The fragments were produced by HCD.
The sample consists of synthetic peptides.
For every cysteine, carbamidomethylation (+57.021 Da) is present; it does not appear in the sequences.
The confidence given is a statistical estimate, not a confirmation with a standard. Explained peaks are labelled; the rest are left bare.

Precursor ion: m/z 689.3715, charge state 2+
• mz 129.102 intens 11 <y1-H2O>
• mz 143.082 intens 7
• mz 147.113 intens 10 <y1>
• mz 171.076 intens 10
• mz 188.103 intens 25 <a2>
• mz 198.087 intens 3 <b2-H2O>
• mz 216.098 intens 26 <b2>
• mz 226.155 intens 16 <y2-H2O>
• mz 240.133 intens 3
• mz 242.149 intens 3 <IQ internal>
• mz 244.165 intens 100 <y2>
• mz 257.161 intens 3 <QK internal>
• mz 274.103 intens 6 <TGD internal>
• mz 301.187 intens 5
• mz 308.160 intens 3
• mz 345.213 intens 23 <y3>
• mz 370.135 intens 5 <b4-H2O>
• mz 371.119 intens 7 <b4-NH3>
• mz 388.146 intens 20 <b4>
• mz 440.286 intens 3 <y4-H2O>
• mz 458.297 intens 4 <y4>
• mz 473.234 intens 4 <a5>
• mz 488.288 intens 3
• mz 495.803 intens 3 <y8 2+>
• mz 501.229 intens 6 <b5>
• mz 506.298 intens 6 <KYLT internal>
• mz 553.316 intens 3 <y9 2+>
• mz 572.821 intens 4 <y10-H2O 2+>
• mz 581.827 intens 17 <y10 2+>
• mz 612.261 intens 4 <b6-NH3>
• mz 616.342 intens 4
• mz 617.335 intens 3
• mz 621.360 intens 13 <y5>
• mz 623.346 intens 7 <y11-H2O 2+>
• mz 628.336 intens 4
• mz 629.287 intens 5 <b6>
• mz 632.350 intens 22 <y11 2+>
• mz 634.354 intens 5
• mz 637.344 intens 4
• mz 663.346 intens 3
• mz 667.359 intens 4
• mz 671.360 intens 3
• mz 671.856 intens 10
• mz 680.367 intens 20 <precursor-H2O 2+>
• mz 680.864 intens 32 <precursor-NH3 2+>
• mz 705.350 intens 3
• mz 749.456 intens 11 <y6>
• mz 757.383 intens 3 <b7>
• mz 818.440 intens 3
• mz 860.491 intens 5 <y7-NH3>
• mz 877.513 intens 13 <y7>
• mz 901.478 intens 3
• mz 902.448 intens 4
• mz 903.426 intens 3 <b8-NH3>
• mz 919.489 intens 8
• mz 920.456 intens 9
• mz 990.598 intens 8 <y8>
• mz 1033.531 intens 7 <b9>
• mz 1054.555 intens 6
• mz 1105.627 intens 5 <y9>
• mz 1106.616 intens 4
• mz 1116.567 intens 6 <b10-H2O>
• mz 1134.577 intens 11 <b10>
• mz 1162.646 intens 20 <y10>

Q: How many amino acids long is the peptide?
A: A total of 12 residues.

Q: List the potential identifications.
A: NTGDIQKYLTPK (very high)

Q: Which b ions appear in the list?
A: b2, b4, b5, b6, b7, b9 and b10.